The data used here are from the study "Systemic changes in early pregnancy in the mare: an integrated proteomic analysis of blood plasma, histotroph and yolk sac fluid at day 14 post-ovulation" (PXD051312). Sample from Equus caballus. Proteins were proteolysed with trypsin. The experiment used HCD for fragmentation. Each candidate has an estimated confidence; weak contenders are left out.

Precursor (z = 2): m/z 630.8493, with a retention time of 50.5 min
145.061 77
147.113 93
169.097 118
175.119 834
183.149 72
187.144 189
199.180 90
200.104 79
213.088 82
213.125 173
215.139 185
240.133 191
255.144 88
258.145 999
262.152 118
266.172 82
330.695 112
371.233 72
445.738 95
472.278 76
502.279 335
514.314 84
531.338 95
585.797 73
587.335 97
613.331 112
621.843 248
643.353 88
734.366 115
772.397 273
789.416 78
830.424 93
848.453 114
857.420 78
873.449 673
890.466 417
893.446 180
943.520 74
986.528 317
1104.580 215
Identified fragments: b3 (258.145) | y1 (175.119) | y7-NH3 (873.449) | y7 (890.466) | y8++ (502.279) | y8-NH3 (986.528) | y6-NH3 (772.397) | prec-H2O++ (621.843) | b3-H2O (240.133) | int LT-CO (187.144) | int LT (215.139) | y2 (262.152) | y5++ (330.695) | y10++ (587.335) | y7++ (445.738) | y4 (531.338) | y5-NH3 (643.353) | y4-NH3 (514.314) | y6 (789.416) | b2 (145.061) | b5 (472.278) | b4 (371.233)
Best hit: SGLLTEEIRSR, almost certain, 99%
Modified residues: none
Elemental formula: C52H93N17O19
Calculated monoisotopic mass: 1259.6834 Da
Matched intensity: 75%
Bond coverage: 9 of 10
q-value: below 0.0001
From protein: Alpha-2-macroglobulin like 1 (A2ML1, F6YA47)
Measured neutral mass: 1259.684 Da
Residues whose order the peaks leave open: I8-R9